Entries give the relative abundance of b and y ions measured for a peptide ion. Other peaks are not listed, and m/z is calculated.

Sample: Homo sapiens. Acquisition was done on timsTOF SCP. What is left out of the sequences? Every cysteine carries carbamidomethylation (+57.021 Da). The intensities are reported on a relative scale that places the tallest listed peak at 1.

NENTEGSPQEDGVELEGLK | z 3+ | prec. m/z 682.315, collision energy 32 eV
• 244.093, int 0.43 "b(2)"
• 317.218, int 0.46 "y(3)"
• 446.261, int 0.70 "y(4)"
• 559.345, int 0.60 "y(5)"
• 588.226, int 0.76 "b(5)"
• 645.247, int 0.90 "b(6)"
• 657.333, int 1.00 "y(12) 2+"
• 688.388, int 0.65 "y(6)"
• 732.279, int 0.43 "b(7)"
• 787.456, int 0.23 "y(7)"
• 844.477, int 0.39 "y(8)"
• 959.504, int 0.36 "y(9)"

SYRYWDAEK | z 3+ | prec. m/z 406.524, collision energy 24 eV
• 347.193, int 0.83 "y(3)"
• 407.204, int 1.00 "b(3)"
• 462.219, int 0.19 "y(4)"
• 484.235, int 0.94 "y(7) 2+"
• 565.767, int 0.79 "y(8) 2+"
• 570.267, int 0.50 "b(4)"
• 648.299, int 0.59 "y(5)"
• 871.373, int 0.94 "b(6)"
• 967.463, int 0.07 "y(7)"

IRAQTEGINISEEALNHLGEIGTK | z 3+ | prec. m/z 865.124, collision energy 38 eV
• 305.182, int 0.57 "y(3)"
• 418.266, int 0.45 "y(4)"
• 484.762, int 0.74 "y(9) 2+"
• 492.267, int 0.76 "b(9) 2+"
• 547.309, int 0.53 "y(5)"
• 570.336, int 0.64 "b(5)"
• 592.325, int 1.00 "b(11) 2+"
• 604.330, int 0.38 "y(6)"
• 641.344, int 0.77 "y(12) 2+"
• 699.378, int 0.23 "b(6)"
• 717.414, int 0.40 "y(7)"
• 756.400, int 0.50 "b(7)"
• 813.428, int 0.85 "b(15) 2+"
• 854.473, int 0.53 "y(8)"
• 869.484, int 0.46 "b(8)"
• 870.450, int 0.18 "b(16) 2+"
• 938.979, int 0.31 "b(17) 2+"
• 968.516, int 0.76 "y(9)"
• 983.527, int 0.24 "b(9)"
• 995.521, int 0.64 "b(18) 2+"
• 1024.032, int 0.42 "b(19) 2+"
• 1081.600, int 0.42 "y(10)"
• 1145.095, int 0.37 "b(21) 2+"
• 1152.637, int 0.41 "y(11)"
• 1173.606, int 0.20 "b(22) 2+"

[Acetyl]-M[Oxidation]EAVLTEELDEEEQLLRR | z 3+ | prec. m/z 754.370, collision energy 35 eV
• 319.096, int 1.00 "b(2)"
• 390.133, int 0.60 "b(3)"
• 489.201, int 0.40 "b(4)"
• 536.791, int 0.50 "y(8) 2+"
• 602.285, int 0.28 "b(5)"
• 650.846, int 0.60 "y(10) 2+"
• 779.889, int 0.54 "y(12) 2+"
• 830.413, int 0.32 "y(13) 2+"
• 886.955, int 0.52 "y(14) 2+"
• 936.489, int 0.35 "y(15) 2+"
• 972.008, int 0.52 "y(16) 2+"
• 1036.529, int 0.31 "y(17) 2+"

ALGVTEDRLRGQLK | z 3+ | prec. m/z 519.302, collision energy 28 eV
• 242.150, int 0.18 "b(3)"
• 260.197, int 0.15 "y(2)"
• 341.218, int 0.21 "b(4)"
• 435.785, int 0.16 "y(7) 2+"
• 445.277, int 0.16 "y(4)"
• 493.299, int 0.20 "y(8) 2+"
• 557.820, int 0.14 "y(9) 2+"
• 608.344, int 0.42 "y(10) 2+"
• 657.878, int 0.15 "y(11) 2+"
• 686.336, int 0.02 "b(7)"
• 686.389, int 1.00 "y(12) 2+"
• 705.397, int 0.19 "b(13) 2+"
• 714.462, int 0.13 "y(6)"
• 742.931, int 0.18 "y(13) 2+"
• 842.437, int 0.14 "b(8)"

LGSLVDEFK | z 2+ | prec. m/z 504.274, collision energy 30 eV
• 258.145, int 0.23 "b(3)"
• 294.181, int 0.48 "y(2)"
• 371.229, int 0.44 "b(4)"
• 423.224, int 0.57 "y(3)"
• 538.251, int 0.87 "y(4)"
• 637.319, int 1.00 "y(5)"
• 750.403, int 0.78 "y(6)"
• 837.435, int 0.67 "y(7)"
• 894.457, int 0.45 "y(8)"

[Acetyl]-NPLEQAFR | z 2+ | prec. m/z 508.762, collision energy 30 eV
• 322.187, int 0.32 "y(2)"
• 367.198, int 0.37 "b(3)"
• 393.224, int 0.50 "y(3)"
• 496.240, int 0.49 "b(4)"
• 521.283, int 1.00 "y(4)"
• 624.299, int 0.27 "b(5)"
• 650.326, int 0.56 "y(5)"
• 842.404, int 0.31 "b(7)"
• 860.462, int 0.20 "y(7)"

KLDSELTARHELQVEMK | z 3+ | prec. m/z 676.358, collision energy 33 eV
• 278.153, int 0.61 "y(2)"
• 407.196, int 0.31 "y(3)"
• 507.258, int 0.59 "y(8) 2+"
• 507.783, int 0.64 "b(9) 2+"
• 576.312, int 0.72 "b(10) 2+"
• 640.833, int 0.72 "b(11) 2+"
• 671.351, int 0.42 "y(11) 2+"
• 686.372, int 0.15 "b(6)"
• 761.405, int 1.00 "b(13) 2+"
• 787.420, int 0.34 "b(7)"
• 875.460, int 0.67 "b(15) 2+"
• 876.450, int 0.78 "y(7)"
• 893.444, int 0.67 "y(15) 2+"
• 940.980, int 0.49 "b(16) 2+"
• 949.986, int 0.68 "y(16) 2+"

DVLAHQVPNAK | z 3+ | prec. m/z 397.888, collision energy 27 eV
• 218.150, int 0.12 "y(2)"
• 328.187, int 0.08 "b(3)"
• 332.193, int 0.16 "y(3)"
• 382.208, int 0.10 "b(7) 2+"
• 397.219, int 0.28 "y(7) 2+"
• 399.224, int 0.09 "b(4)"
• 429.246, int 1.00 "y(4)"
• 432.738, int 0.23 "y(8) 2+"
• 489.280, int 0.13 "y(9) 2+"
• 528.314, int 0.24 "y(5)"
• 536.283, int 0.07 "b(5)"
• 656.373, int 0.16 "y(6)"
• 664.341, int 0.11 "b(6)"
• 763.410, int 0.13 "b(7)"
• 793.432, int 0.12 "y(7)"
• 864.469, int 0.09 "y(8)"

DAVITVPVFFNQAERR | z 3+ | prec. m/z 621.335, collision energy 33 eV
• 286.140, int 0.63 "b(3)"
• 331.220, int 0.41 "y(2)"
• 399.224, int 0.64 "b(4)"
• 500.271, int 0.63 "b(5)"
• 534.273, int 0.43 "y(8) 2+"
• 583.807, int 0.72 "y(9) 2+"
• 632.333, int 0.73 "y(10) 2+"
• 681.867, int 0.76 "y(11) 2+"
• 732.391, int 1.00 "y(12) 2+"
• 788.933, int 0.63 "y(13) 2+"
• 838.468, int 0.37 "y(14) 2+"
• 873.986, int 0.60 "y(15) 2+"